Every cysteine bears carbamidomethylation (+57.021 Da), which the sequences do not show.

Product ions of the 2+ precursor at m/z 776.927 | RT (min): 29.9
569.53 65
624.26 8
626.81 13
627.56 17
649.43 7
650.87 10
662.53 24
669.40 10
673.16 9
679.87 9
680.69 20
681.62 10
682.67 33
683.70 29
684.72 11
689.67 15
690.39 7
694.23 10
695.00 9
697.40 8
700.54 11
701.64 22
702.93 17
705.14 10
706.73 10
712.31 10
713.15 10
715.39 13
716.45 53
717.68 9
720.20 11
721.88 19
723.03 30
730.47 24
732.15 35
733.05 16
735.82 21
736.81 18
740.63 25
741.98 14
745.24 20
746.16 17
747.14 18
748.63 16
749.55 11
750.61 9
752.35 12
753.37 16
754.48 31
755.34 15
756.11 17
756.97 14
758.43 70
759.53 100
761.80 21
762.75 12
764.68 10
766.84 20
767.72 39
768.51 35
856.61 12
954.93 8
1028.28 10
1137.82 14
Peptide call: WNDPAITKLNPGVK - 90%
Molecular formula: C71H113N19O20
Calculated monoisotopic mass: 1551.8409 Da
Share of listed intensity explained: 12%
Observed mass: 1551.839 Da
Peak assignments:
y8	856.61
y11	1137.82
y11²⁺	569.53
b6	697.40
a6	669.40
p-H2O²⁺	767.72

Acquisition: enzyme=trypsin. Note that the data were acquired on LTQ Orbitrap Elite with CID fragmentation. Fragment masses are of low resolution, good to about 0.5 m/z.